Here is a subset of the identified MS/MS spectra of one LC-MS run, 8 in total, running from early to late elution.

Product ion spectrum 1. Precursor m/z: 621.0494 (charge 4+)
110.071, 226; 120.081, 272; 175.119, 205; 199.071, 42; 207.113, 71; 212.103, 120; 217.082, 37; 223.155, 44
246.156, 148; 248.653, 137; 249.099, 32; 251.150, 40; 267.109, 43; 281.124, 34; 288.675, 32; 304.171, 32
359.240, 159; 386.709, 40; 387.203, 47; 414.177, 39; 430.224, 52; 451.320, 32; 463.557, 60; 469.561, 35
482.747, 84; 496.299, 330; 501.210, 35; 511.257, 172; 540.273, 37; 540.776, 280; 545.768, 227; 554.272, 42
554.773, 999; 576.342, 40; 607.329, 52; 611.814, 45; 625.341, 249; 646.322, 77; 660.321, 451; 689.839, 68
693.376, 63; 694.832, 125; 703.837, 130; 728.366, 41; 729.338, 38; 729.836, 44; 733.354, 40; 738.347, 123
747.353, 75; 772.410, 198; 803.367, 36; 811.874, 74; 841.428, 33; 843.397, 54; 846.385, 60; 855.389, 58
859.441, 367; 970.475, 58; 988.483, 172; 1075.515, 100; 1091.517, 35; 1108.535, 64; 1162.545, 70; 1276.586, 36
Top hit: [TMTpro]-RDQMEGSPNSSESFEHIAR
Probability: 0.99
Also possible: n/a
Share of listed intensity explained: 85%
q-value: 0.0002
Precursor neutral mass: 2480.168 Da
Stretches of unproven order: R1-D2, Q3-E5
What each peak is: 175.119 y1; 246.156 y2; 359.240 y3; 496.299 y4; 248.653 y4(2+); 625.341 y5; 772.410 y6; 386.709 y6(2+); 859.441 y7; 430.224 y7(2+); 988.483 y8; 1075.515 y9; 1162.545 y10; 1276.586 y11; 576.342 b2; 288.675 b2(2+); 482.747 b5(2+); 511.257 b6(2+); 1108.535 b7; 554.773 b7(2+); 660.321 b9(2+); 703.837 b10(2+); 747.353 b11(2+); 811.874 b12(2+); 855.389 b13(2+); 607.329 y5-H2O; 304.171 y5-H2O(2+); 841.428 y7-H2O; 970.475 y8-H2O; 1091.517 b7-NH3; 545.768 b7-H2O(2+); 694.832 b10-H2O(2+); 738.347 b11-H2O(2+); 803.367 b12-NH3(2+); 846.385 b13-H2O(2+); 199.071 int(SE-H2O); 212.103 int(PN); 217.082 int(SE); 223.155 int(HI-CO); 249.099 int(EH-H2O); 251.150 int(HI); 267.109 int(EH); 414.177 int(FEH); 501.210 int(SFEH); 110.071 Imm-H; 120.081 Imm-F

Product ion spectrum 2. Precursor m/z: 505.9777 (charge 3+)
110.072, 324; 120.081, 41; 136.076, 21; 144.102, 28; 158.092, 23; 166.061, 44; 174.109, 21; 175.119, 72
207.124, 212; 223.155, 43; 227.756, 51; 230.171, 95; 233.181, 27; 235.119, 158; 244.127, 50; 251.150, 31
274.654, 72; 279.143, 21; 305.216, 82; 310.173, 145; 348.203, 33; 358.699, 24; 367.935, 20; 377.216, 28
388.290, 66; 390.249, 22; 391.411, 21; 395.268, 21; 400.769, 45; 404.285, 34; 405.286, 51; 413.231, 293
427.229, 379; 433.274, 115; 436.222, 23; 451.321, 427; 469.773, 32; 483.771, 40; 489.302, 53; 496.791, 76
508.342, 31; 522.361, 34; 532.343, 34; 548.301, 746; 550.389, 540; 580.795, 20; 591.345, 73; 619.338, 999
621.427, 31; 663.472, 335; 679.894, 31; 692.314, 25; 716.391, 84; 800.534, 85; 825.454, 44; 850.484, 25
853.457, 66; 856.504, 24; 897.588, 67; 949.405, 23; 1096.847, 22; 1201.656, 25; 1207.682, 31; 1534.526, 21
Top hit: [TMTpro]-QDAPHLVK[TMTpro]
Probability: 0.99
Also possible: n/a
Share of listed intensity explained: 73%
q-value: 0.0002
Precursor neutral mass: 1514.911 Da
Stretches of unproven order: none
What each peak is: 451.321 y1; 550.389 y2; 663.472 y3; 800.534 y4; 400.769 y4(2+); 897.588 y5; 433.274 b1; 548.301 b2; 619.338 b3; 716.391 b4; 853.457 b5; 427.229 b5(2+); 483.771 b6(2+); 591.345 a3; 825.454 a5; 207.124 int(PH-CO); 223.155 int(HL-CO); 235.119 int(PH); 251.150 int(HL); 348.203 int(PHL); 110.072 Imm-H; 305.216 cleaved tag

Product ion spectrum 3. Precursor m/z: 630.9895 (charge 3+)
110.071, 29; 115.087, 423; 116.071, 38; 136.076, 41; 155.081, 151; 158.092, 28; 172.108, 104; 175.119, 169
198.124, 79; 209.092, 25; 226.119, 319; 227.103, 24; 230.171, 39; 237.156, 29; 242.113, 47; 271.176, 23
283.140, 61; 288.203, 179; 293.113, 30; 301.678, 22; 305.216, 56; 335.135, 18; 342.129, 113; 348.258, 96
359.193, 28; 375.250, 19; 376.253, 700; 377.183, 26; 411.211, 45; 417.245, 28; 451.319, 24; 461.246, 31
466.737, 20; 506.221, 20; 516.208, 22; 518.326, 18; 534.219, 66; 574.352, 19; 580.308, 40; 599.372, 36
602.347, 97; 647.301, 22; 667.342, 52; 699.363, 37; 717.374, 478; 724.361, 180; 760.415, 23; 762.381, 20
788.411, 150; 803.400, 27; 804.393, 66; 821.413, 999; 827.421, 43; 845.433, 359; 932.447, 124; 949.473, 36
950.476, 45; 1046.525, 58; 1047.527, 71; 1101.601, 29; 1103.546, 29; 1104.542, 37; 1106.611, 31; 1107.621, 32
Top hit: [TMTpro]-APEDAGPQPGSYEIR
Probability: 0.99
Also possible: n/a
Share of listed intensity explained: 83%
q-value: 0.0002
Precursor neutral mass: 1889.947 Da
Stretches of unproven order: P2-E3
What each peak is: 175.119 y1; 288.203 y2; 417.245 y3; 580.308 y4; 667.342 y5; 724.361 y6; 821.413 y7; 411.211 y7(2+); 949.473 y8; 1046.525 y9; 1103.546 y10; 376.253 b1; 602.347 b3; 717.374 b4; 788.411 b5; 845.433 b6; 158.092 y1-NH3; 271.176 y2-NH3; 803.400 y7-H2O; 804.393 y7-NH3; 932.447 y8-NH3; 699.363 b4-H2O; 827.421 b6-H2O; 348.258 a1; 574.352 a3; 760.415 a5; 155.081 int(GP); 198.124 int(PQ-CO); 209.092 int(PE-H2O); 226.119 int(PQ); 227.103 int(PE); 242.113 int(PGS); 283.140 int(GPQ); 293.113 int(YE); 342.129 int(PED); 534.219 int(PGSYE); 647.301 int(PGSYEI); 136.076 Imm-Y; 305.216 cleaved tag; 1047.527 y9 13C; 1104.542 y10 13C

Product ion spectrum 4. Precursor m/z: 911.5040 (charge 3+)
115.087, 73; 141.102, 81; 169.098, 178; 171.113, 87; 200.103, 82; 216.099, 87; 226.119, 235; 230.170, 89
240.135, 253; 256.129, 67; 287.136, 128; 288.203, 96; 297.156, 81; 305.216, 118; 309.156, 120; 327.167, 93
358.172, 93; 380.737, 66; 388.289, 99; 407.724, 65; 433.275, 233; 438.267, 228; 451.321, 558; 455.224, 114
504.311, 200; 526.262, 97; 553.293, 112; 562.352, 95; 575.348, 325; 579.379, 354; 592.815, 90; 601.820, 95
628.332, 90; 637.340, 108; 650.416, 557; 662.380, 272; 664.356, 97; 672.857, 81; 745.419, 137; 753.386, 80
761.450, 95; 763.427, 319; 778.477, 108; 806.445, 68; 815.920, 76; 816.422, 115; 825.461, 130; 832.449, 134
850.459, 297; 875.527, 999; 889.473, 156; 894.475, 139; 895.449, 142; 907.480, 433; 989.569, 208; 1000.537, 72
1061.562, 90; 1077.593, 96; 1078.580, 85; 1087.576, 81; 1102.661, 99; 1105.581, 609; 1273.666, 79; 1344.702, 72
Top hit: [TMTpro]-QAASTSGPTPAASQALNPQAQK[TMTpro]
Probability: 0.99
Also possible: n/a
Share of listed intensity explained: 78%
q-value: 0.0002
Precursor neutral mass: 2731.490 Da
Stretches of unproven order: P8-T9, P10-A11, S13-A15
What each peak is: 451.321 y1; 579.379 y2; 650.416 y3; 778.477 y4; 875.527 y5; 438.267 y5(2+); 989.569 y6; 1102.661 y7; 433.275 b1; 504.311 b2; 575.348 b3; 662.380 b4; 763.427 b5; 850.459 b6; 907.480 b7; 1105.581 b9; 1273.666 b11; 1344.702 b12; 562.352 y2-NH3; 761.450 y4-NH3; 745.419 b5-H2O; 832.449 b6-H2O; 889.473 b7-H2O; 1087.576 b9-H2O; 1077.593 a9; 141.102 int(PA-CO); 169.098 int(PA); 200.103 int(QA); 216.099 int(SQ); 226.119 int(PQ); 240.135 int(PAA); 256.129 int(GPT); 287.136 int(ASQ); 297.156 int(PQA); 327.167 int(PAAS); 358.172 int(AASQ); 455.224 int(PAASQ); 526.262 int(PAASQA); 305.216 cleaved tag

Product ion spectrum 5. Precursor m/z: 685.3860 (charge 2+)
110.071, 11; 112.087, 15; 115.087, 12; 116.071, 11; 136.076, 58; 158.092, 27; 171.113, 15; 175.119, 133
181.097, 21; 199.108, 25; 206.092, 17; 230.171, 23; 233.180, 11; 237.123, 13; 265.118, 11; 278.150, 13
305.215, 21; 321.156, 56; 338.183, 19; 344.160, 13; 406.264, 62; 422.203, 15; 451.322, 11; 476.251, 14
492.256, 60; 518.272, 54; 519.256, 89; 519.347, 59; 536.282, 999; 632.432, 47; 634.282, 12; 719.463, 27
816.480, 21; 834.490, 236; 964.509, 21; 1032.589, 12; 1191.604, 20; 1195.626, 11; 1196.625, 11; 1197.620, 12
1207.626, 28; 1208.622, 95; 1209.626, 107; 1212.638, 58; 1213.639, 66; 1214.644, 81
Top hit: [TMTpro]-TLLSDPTYR
Probability: 0.99
Also possible: n/a
Share of listed intensity explained: 75%
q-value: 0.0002
Precursor neutral mass: 1368.757 Da
Stretches of unproven order: P6-T7
What each peak is: 175.119 y1; 338.183 y2; 536.282 y4; 964.509 y8; 406.264 b1; 519.347 b2; 632.432 b3; 719.463 b4; 834.490 b5; 1032.589 b7; 158.092 y1-NH3; 321.156 y2-NH3; 422.203 y3-NH3; 518.272 y4-H2O; 519.256 y4-NH3; 634.282 y5-NH3; 816.480 b5-H2O; 171.113 int(PT-CO); 181.097 int(PT-H2O); 199.108 int(PT); 237.123 int(TY-CO); 265.118 int(TY); 112.087 Imm-R-NH3; 136.076 Imm-Y; 305.215 cleaved tag

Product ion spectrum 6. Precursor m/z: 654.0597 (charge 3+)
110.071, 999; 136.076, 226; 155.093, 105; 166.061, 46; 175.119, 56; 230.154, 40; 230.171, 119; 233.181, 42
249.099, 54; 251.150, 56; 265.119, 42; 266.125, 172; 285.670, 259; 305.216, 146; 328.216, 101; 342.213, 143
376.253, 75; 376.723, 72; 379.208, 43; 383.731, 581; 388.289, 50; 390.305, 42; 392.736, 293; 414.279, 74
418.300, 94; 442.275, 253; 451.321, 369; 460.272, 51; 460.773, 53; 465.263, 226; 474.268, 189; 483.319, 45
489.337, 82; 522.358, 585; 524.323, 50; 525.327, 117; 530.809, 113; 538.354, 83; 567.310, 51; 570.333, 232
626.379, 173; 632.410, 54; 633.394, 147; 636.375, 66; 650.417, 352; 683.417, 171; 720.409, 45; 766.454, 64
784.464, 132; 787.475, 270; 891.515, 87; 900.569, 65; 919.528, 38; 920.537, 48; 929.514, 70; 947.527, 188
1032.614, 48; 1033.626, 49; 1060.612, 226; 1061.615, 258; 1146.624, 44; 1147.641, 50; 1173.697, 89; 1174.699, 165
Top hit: [TMTpro]-HQITYLIHQAK[TMTpro]
Probability: 0.99
Also possible: n/a
Share of listed intensity explained: 77%
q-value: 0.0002
Precursor neutral mass: 1959.157 Da
Stretches of unproven order: none
What each peak is: 451.321 y1; 522.358 y2; 650.417 y3; 787.475 y4; 442.275 b1; 570.333 b2; 285.670 b2(2+); 683.417 b3; 342.213 b3(2+); 784.464 b4; 392.736 b4(2+); 947.527 b5; 474.268 b5(2+); 1060.612 b6; 530.809 b6(2+); 1173.697 b7; 632.410 y3-H2O; 633.394 y3-NH3; 766.454 b4-H2O; 383.731 b4-H2O(2+); 929.514 b5-H2O; 465.263 b5-H2O(2+); 414.279 a1; 919.528 a5; 1032.614 a6; 251.150 int(IH); 265.119 int(TY); 266.125 int(HQ); 379.208 int(IHQ); 110.071 Imm-H; 136.076 Imm-Y; 305.216 cleaved tag; 1033.626 a6 13C; 1061.615 b6 13C

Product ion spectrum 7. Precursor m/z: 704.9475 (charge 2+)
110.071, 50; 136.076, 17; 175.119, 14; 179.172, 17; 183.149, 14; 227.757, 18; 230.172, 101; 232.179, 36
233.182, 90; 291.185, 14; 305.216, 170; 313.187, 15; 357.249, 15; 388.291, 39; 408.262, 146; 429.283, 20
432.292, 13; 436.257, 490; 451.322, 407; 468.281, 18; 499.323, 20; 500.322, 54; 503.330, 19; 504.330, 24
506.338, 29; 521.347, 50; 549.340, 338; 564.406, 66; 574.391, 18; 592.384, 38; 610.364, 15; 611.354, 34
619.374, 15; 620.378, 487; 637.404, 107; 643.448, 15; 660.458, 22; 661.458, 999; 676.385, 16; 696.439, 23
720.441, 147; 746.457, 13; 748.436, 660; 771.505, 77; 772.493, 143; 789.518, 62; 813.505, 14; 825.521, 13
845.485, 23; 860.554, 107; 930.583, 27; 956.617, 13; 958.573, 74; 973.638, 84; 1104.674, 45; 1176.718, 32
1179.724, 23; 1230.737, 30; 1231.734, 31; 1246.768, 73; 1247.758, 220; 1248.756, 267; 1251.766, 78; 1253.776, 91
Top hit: [TMTpro]-MLAQPLK[TMTpro]
Probability: 0.99
Also possible: n/a
Share of listed intensity explained: 72%
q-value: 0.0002
Precursor neutral mass: 1407.880 Da
Stretches of unproven order: none
What each peak is: 451.322 y1; 564.406 y2; 661.458 y3; 789.518 y4; 860.554 y5; 973.638 y6; 436.257 b1; 549.340 b2; 620.378 b3; 748.436 b4; 845.485 b5; 958.573 b6; 643.448 y3-H2O; 771.505 y4-H2O; 772.493 y4-NH3; 956.617 y6-NH3; 408.262 a1; 521.347 a2; 592.384 a3; 720.441 a4; 930.583 a6; 696.439 precursor-NH3(2+); 313.187 int(LAQ); 305.216 cleaved tag

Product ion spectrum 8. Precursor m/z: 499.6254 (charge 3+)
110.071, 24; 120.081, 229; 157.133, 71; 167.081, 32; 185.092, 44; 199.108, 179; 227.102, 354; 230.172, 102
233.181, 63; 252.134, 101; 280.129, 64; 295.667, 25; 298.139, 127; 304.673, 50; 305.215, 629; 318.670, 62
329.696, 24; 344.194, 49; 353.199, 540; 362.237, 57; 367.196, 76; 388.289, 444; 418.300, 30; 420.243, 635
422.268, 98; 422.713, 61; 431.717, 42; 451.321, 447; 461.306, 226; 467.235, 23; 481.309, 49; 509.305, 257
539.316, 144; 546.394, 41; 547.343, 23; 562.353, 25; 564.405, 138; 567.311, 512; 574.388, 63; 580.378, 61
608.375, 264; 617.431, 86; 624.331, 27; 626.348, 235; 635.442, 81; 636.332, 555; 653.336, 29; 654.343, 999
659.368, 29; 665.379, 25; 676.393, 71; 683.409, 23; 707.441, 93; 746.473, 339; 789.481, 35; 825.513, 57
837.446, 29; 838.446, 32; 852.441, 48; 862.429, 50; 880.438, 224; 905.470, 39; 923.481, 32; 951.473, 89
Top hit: [TMTpro]-GQNEEALK[TMTpro]
Probability: 0.90
Also possible: n/a
Share of listed intensity explained: 19%
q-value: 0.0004
Precursor neutral mass: 1495.854 Da
Stretches of unproven order: Q2-E5
What each peak is: 451.321 y1; 564.405 y2; 635.442 y3; 362.237 b1; 862.429 b5; 546.394 y2-H2O; 617.431 y3-H2O; 746.473 y4-H2O; 305.215 cleaved tag

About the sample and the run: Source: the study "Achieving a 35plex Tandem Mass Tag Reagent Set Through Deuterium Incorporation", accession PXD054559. Sample: Homo sapiens. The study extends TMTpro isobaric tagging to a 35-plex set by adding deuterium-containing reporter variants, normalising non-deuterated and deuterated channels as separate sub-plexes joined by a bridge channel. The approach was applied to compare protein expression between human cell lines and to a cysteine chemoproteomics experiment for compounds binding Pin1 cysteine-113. The sample: material: cells. For digestion, trypsin was used. Precursor fragmentation: HCD.